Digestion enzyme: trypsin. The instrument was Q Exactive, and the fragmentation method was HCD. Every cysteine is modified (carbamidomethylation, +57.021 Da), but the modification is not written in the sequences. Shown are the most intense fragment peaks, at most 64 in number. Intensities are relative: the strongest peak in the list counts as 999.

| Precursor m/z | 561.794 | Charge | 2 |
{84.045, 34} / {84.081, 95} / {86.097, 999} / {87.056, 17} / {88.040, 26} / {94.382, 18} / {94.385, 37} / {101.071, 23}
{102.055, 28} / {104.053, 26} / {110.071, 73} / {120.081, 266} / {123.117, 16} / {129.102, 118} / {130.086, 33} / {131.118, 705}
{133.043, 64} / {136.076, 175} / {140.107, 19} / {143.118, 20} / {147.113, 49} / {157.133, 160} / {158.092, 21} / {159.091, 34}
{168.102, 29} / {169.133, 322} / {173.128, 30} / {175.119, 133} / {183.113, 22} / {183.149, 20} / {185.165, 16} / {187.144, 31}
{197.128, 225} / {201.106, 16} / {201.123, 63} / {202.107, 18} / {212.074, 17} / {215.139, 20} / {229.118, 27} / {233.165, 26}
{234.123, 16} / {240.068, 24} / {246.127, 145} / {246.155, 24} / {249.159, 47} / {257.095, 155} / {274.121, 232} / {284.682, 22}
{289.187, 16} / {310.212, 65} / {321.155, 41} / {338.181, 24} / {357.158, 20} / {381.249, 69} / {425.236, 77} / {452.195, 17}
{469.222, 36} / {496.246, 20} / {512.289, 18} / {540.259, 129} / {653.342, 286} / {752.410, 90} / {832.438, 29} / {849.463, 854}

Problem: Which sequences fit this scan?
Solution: LCPVLAMYR, probability 99%

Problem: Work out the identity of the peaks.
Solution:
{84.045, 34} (?) / {84.081, 95} (?) / {86.097, 999} (L/I immonium) / {87.056, 17} (?) / {88.040, 26} (?) / {94.382, 18} (?) / {94.385, 37} (?) / {101.071, 23} (?)
{102.055, 28} (?) / {104.053, 26} (M immonium) / {110.071, 73} (?) / {120.081, 266} (?) / {123.117, 16} (?) / {129.102, 118} (?) / {130.086, 33} (?) / {131.118, 705} (?)
{133.043, 64} (C(cam) immonium) / {136.076, 175} (Y immonium) / {140.107, 19} (?) / {143.118, 20} (?) / {147.113, 49} (?) / {157.133, 160} (?) / {158.092, 21} (y1-NH3+) / {159.091, 34} (?)
{168.102, 29} (?) / {169.133, 322} (internal PV-CO) / {173.128, 30} (?) / {175.119, 133} (y1+) / {183.113, 22} (?) / {183.149, 20} (?) / {185.165, 16} (?) / {187.144, 31} (?)
{197.128, 225} (internal PV) / {201.106, 16} (?) / {201.123, 63} (?) / {202.107, 18} (?) / {212.074, 17} (?) / {215.139, 20} (?) / {229.118, 27} (?) / {233.165, 26} (?)
{234.123, 16} (?) / {240.068, 24} (?) / {246.127, 145} (a2+) / {246.155, 24} (?) / {249.159, 47} (?) / {257.095, 155} (?) / {274.121, 232} (b2+) / {284.682, 22} (?)
{289.187, 16} (?) / {310.212, 65} (internal PVL) / {321.155, 41} (y2-NH3+) / {338.181, 24} (y2+) / {357.158, 20} (internal CPV) / {381.249, 69} (internal PVLA) / {425.236, 77} (y7++) / {452.195, 17} (y3-NH3+)
{469.222, 36} (y3+) / {496.246, 20} (?) / {512.289, 18} (internal PVLAM) / {540.259, 129} (y4+) / {653.342, 286} (y5+) / {752.410, 90} (y6+) / {832.438, 29} (y7-NH3+) / {849.463, 854} (y7+)

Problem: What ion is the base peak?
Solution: At m/z 86.097 the ion is L/I immonium, which denotes the immonium ion of leucine or isoleucine.

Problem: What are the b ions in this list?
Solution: b2.

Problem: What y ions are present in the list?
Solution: y1, y2, y3, y4, y5, y6 and y7.

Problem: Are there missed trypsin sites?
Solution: No site was missed.